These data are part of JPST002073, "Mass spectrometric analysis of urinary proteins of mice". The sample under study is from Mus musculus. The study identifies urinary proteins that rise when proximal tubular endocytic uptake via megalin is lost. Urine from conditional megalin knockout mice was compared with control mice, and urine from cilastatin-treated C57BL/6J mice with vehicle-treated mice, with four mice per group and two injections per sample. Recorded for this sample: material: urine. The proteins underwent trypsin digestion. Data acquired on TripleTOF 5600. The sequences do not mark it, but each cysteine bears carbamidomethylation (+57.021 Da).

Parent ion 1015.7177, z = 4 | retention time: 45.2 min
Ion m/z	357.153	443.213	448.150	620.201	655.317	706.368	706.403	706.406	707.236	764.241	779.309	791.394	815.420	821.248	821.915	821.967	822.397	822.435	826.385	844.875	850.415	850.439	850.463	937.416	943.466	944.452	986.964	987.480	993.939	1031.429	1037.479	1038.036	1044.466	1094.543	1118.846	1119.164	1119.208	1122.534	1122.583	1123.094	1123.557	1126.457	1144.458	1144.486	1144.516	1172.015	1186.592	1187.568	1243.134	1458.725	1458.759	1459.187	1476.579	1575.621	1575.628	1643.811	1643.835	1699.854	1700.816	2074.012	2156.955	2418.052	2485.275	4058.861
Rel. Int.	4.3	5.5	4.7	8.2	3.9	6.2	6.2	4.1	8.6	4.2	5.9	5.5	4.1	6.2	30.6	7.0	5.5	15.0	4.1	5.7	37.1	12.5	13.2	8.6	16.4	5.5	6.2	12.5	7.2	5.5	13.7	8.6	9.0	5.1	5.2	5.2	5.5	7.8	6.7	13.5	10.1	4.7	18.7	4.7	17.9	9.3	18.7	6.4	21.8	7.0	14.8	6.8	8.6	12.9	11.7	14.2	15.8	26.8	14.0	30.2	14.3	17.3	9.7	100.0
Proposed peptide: DTCAGDSGGPLICDGVLQGITSWGPSPCGKPNVPGIYTR (prob. 90%)
Modifications: only the fixed ones
Formula: C173H271N49O58S3
Mass error: -12.5 ppm
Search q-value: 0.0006
Taxon: Mus musculus
Stretches of unproven order: D1-A4, G5-D6, G9-L11, C13-G15, G19-I20, T21-S22, P25-S26, P27-R39
Peak annotations:
448.150	b4
620.201	b6
707.236	b7
764.241	b8
791.394	y22^3
821.915	y15^2
850.439	y16^2
943.466	y17^2
1031.429	b11
1122.583	y21^2
1123.094	y21^2 iso1
1144.486	b12
1186.592	y22^2
1243.134	y23^2
1458.725	y27^2
1458.759	y13
1476.579	b15
1575.628	b16
1699.854	y16
2074.012	y19
2156.955	b22-H2O
2418.052	b24
2485.275	y23